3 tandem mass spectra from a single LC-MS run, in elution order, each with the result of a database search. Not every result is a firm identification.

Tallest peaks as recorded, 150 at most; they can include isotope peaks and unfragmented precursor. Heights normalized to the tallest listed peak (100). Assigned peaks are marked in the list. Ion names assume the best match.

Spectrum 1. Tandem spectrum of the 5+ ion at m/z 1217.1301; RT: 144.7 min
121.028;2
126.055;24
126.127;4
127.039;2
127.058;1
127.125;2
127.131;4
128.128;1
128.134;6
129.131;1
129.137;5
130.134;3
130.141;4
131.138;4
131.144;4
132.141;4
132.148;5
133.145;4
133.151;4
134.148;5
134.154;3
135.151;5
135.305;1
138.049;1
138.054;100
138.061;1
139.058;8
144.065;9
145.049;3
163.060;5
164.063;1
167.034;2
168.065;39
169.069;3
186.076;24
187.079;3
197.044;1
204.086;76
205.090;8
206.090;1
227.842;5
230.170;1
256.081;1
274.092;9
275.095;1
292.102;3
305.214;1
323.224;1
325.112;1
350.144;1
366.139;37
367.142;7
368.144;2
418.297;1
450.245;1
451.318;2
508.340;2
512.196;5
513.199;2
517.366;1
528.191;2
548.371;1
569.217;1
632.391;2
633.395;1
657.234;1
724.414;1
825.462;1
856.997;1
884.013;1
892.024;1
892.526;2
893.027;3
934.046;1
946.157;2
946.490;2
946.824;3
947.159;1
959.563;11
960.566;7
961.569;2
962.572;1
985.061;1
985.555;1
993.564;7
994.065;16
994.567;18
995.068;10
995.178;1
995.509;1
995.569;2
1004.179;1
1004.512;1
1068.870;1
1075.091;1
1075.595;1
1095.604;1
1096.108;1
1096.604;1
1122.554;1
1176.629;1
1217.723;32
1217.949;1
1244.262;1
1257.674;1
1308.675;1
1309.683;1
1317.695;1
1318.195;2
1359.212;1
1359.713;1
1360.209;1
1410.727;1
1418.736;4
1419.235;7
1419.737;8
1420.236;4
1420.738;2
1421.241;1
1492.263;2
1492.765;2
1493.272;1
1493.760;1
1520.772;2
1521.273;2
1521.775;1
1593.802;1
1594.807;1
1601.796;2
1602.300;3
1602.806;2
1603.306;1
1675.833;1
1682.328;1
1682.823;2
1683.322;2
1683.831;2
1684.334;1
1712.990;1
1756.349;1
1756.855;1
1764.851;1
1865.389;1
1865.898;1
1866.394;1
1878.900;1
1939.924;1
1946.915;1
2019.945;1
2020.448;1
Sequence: none found

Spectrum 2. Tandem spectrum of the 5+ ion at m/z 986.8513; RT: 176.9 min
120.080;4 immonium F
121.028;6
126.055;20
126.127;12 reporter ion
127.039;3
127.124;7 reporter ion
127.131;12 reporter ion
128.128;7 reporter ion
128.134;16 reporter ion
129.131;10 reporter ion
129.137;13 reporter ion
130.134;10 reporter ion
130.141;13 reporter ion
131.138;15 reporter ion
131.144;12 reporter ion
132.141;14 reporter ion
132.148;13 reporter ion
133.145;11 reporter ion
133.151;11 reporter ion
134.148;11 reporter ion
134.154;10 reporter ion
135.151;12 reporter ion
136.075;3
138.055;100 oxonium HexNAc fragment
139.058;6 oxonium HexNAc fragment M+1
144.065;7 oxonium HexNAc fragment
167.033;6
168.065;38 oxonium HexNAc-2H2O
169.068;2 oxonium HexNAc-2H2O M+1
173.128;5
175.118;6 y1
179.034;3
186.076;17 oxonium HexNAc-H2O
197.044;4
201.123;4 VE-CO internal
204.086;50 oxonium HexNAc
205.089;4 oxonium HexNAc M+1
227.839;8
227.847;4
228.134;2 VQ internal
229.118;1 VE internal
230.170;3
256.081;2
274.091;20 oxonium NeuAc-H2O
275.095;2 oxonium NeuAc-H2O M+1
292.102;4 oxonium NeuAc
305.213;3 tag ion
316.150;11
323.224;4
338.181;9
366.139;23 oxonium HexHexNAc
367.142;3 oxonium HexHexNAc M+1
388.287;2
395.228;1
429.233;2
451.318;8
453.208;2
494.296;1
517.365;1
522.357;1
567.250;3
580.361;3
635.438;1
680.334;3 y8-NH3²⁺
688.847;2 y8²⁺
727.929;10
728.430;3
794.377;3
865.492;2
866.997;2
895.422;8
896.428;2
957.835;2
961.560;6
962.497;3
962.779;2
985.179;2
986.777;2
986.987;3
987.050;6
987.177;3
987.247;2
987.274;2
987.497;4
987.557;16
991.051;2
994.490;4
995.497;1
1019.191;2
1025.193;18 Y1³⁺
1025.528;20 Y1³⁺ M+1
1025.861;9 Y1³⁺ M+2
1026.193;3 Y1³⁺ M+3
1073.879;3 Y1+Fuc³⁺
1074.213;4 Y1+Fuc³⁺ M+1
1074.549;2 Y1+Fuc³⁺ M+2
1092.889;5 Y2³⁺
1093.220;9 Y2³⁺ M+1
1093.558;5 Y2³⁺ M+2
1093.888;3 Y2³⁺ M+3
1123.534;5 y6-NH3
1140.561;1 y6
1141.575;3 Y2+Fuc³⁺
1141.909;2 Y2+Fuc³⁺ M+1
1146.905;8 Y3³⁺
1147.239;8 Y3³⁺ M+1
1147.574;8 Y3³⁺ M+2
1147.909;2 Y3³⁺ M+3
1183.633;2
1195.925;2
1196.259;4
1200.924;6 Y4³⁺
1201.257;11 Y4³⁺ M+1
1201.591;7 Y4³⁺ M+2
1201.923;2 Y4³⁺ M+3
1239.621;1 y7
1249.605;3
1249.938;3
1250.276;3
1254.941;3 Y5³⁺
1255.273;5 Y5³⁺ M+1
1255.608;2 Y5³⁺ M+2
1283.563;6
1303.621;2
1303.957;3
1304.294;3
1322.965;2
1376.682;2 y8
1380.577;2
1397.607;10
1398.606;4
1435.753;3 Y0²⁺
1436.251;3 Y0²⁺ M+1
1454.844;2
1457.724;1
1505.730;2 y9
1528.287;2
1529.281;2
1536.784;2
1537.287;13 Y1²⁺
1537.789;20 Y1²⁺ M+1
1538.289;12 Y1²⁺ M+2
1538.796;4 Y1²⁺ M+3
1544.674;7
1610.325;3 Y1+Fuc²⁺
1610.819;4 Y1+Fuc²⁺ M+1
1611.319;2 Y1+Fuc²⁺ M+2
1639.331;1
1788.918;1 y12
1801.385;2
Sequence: [TMTpro]-TN[Glycan:HexNAc4Hex5Fuc1NeuAc1]STFVQALVEHVK[TMTpro]EEC[Carbamidomethyl]DR [fairly confident, 90%]
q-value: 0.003; Protein: Prosaposin (PSAP, P07602); Order not fixed by the main ion series: T1-Q7, A8-V10, K14-D18

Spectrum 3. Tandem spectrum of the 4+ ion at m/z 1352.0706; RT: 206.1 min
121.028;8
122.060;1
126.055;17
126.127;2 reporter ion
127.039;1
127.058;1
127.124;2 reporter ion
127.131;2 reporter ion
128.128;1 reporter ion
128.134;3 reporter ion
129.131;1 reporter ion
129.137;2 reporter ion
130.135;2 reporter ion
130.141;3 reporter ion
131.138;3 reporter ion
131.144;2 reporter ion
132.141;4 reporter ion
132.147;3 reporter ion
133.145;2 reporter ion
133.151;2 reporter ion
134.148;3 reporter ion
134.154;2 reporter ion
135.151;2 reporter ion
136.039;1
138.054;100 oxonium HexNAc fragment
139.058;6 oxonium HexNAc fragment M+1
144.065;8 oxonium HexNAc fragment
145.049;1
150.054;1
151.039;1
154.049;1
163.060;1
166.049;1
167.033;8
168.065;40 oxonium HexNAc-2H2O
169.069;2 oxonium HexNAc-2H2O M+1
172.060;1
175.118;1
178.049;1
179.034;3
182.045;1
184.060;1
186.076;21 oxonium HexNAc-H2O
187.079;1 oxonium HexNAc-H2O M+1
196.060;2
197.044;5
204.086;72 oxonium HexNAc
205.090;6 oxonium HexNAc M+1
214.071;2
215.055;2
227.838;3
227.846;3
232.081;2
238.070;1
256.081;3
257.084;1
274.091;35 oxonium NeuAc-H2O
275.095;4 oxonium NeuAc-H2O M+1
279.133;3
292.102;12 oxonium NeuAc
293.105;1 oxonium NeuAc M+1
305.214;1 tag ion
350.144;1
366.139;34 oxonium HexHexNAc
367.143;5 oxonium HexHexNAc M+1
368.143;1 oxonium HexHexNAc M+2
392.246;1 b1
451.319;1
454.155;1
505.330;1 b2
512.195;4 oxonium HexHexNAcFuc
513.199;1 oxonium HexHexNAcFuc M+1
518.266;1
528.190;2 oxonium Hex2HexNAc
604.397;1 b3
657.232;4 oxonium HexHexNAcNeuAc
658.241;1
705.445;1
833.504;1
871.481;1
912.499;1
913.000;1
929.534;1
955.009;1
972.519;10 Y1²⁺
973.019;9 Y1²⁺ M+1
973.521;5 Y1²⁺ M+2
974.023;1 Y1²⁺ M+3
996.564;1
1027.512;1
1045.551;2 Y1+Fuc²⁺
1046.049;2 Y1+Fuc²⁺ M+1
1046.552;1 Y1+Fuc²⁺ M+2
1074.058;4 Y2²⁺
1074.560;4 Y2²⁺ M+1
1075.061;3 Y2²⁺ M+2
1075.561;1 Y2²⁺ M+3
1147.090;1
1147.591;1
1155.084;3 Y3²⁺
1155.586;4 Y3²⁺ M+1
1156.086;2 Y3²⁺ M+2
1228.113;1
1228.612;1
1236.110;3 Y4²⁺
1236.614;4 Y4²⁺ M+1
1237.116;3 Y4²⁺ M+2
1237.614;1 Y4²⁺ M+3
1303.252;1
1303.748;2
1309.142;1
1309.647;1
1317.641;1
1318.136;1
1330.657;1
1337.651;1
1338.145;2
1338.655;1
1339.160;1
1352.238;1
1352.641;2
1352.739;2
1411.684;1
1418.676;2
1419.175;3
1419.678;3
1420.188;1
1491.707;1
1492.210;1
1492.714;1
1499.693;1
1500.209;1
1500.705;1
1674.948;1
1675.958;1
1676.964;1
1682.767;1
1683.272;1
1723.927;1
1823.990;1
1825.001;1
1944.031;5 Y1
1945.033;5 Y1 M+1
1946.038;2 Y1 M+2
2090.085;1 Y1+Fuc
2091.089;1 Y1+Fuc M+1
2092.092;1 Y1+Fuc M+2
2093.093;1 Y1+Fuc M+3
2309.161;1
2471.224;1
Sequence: [TMTpro]-SLVTQYLN[Glycan:HexNAc6Hex7Fuc1NeuAc4]ATGNR as its M+1 isotope [fairly confident, 90%]
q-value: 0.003; Protein: Amino acid transporter heavy chain SLC3A2 (SLC3A2, P08195); Order not fixed by the main ion series: T4-R13

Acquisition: Species: Homo sapiens. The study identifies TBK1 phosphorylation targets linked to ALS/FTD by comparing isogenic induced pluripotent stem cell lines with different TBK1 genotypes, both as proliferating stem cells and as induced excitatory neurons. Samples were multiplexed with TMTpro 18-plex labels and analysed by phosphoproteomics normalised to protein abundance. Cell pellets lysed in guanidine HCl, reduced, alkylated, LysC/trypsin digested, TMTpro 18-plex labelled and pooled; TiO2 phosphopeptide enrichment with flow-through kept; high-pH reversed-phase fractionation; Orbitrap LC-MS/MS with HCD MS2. Experimental condition: method: TMTpro 18-plex, Orbitrap HCD MS2. Digested with trypsin. Peptide fragmentation: HCD.